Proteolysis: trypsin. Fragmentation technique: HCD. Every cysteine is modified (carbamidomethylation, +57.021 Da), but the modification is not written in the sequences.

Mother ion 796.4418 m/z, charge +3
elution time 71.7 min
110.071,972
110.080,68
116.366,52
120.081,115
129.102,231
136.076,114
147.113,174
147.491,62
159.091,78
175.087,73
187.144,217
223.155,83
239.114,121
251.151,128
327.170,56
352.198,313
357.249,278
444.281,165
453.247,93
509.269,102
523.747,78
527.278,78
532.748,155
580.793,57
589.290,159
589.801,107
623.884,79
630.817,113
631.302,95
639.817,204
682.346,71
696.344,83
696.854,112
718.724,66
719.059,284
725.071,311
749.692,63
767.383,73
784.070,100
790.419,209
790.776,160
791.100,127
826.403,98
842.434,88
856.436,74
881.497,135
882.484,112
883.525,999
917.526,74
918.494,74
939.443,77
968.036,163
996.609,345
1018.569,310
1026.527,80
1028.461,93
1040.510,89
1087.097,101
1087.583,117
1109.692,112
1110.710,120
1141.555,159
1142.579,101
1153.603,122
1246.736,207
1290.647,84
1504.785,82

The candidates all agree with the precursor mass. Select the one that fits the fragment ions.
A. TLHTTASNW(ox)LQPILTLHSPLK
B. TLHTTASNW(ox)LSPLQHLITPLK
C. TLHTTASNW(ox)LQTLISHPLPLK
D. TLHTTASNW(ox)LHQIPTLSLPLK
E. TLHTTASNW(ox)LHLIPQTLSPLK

Answer: E
The b and y ion matches total 14 for A, 13 for B, 14 for C, 15 for D and 20 for E.

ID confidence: 90%
Marked peaks:
883.525 y8
110.071 immonium H
996.609 y9
352.198 b3
1018.569 y18(2+)
357.249 y3
129.102 y1-H2O
187.144 a2
1246.736 y11
639.817 b11(2+)
147.113 y1
444.281 y4
968.036 y17(2+)
790.776 precursor-NH3(3+)
1141.555 b10
251.151 int(LH)
239.114 int(HT)
630.817 b11-H2O(2+)
1109.692 y10
1087.097 y19(2+)
826.403 b8
631.302 b11-NH3(2+)
453.247 b4
1028.461 b9
696.344 b12(2+)
223.155 int(LH-CO)
1504.785 b13
623.884 y11(2+)
527.278 int(PQTLS)
159.091 immonium W
917.526 y16(2+)
856.436 b15-H2O(2+)